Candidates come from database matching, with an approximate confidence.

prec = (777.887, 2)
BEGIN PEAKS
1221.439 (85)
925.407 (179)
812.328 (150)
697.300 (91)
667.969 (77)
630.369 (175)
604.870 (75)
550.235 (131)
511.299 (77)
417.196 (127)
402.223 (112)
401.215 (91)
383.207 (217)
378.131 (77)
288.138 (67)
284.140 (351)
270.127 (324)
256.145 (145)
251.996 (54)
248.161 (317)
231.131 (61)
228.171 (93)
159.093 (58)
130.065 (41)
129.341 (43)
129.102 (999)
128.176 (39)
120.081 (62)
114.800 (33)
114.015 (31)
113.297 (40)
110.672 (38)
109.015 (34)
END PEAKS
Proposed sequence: (fo)-MKFDFDLPWVKT
Certainty: 85%
Other candidates: something unlisted (prob. 15%)
PTMs: formylation on the N-terminus | Monoisotopic mass: 1553.7588 Da | Bonds covered: 6 of 11 | Observed mass: 1553.759 Da | Order taken from the database: M1-K2, F3-D4, P8-V10, K11-T12
What each peak is: 120.081 immonium F | 159.093 immonium W | 231.131 y2-NH3 | 248.161 y2 | 270.127 b2-H2O | 288.138 b2 | 378.131 DFD internal | 383.207 PWV internal | 417.196 b3-H2O | 511.299 PWVK internal | 550.235 b4 | 630.369 y5 | 697.300 b5 | 812.328 b6 | 925.407 b7

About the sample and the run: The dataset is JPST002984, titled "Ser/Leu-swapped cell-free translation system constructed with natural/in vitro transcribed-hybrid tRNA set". The sample was digested using trypsin. The spectra come from Q Exactive, and fragmentation was by HCD.